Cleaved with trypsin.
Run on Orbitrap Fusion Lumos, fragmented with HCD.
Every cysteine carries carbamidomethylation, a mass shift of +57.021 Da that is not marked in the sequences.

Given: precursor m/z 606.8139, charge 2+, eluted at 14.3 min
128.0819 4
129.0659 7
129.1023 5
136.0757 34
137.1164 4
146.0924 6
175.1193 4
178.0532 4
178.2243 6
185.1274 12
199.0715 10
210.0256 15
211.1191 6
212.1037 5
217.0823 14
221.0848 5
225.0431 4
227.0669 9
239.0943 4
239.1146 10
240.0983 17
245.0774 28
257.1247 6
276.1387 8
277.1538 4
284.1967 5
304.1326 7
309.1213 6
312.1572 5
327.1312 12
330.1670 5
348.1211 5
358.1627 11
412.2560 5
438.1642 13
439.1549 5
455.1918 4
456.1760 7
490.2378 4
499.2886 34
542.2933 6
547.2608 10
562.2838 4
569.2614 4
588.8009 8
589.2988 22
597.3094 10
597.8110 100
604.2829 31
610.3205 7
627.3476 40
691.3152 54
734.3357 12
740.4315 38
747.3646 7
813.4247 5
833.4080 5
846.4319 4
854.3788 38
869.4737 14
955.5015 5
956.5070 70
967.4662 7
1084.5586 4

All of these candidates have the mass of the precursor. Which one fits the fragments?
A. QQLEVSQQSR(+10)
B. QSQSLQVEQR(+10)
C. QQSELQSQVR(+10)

Answer: C, QQSELQSQVR(+10). b and y ions matched in the spectrum: 5 for A, 3 for B and 10 for C.

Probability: 99%
Fragment ions:
* 185.1274 = y1
* 199.0715 = int. SE-H2O
* 217.0823 = int. SE
* 239.1146 = b2-H2O
* 240.0983 = b2-NH3
* 257.1247 = b2
* 284.1967 = y2
* 312.1572 = int. SEL-H2O
* 327.1312 = b3-NH3
* 330.1670 = int. SEL
* 412.2560 = y3
* 455.1918 = b4-H2O
* 456.1760 = b4-NH3
* 499.2886 = y4
* 569.2614 = b5-NH3
* 597.8110 = precursor-H2O^2
* 610.3205 = y5-NH3
* 627.3476 = y5
* 740.4315 = y6
* 869.4737 = y7
* 956.5070 = y8
* 1084.5586 = y9